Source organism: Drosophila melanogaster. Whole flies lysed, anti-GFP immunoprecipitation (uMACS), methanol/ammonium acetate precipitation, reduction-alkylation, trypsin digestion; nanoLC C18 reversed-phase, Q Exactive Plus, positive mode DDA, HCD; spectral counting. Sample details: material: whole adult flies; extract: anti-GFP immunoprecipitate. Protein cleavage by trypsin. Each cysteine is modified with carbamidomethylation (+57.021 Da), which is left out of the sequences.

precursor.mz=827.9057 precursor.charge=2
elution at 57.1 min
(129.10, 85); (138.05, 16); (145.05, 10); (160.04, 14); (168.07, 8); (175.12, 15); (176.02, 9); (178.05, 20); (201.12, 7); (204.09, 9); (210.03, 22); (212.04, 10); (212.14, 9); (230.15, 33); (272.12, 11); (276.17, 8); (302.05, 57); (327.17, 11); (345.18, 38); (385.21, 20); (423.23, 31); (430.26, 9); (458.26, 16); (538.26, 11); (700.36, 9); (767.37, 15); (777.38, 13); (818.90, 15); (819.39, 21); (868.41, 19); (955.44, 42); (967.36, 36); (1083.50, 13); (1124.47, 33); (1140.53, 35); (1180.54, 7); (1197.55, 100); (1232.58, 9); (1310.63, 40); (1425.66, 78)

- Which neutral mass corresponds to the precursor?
  It is 1653.797 Da, since (m/z − 1.00728) × 2 gives that value.

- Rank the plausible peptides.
  TKDLGGQSTTQDFTR (firm, 99%)

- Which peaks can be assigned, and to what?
  175.12: y1
212.14: b2-H2O
230.15: b2
276.17: y2
327.17: b3-H2O
345.18: b3
423.23: y3
430.26: a4
458.26: b4
538.26: y4
700.36: b7
767.37: y6
777.38: y14^2
818.90: precursor-H2O^2
819.39: precursor-NH3^2
868.41: y7
955.44: y8
1083.50: y9
1140.53: y10
1197.55: y11
1232.58: b12
1310.63: y12
1425.66: y13

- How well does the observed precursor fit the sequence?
  The deviation from the calculated m/z of 827.9052 is +0.6 ppm.

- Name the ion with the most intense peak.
  m/z 1197.55, ion y11, the last 11 residues (GGQSTTQDFTR), charge 1+.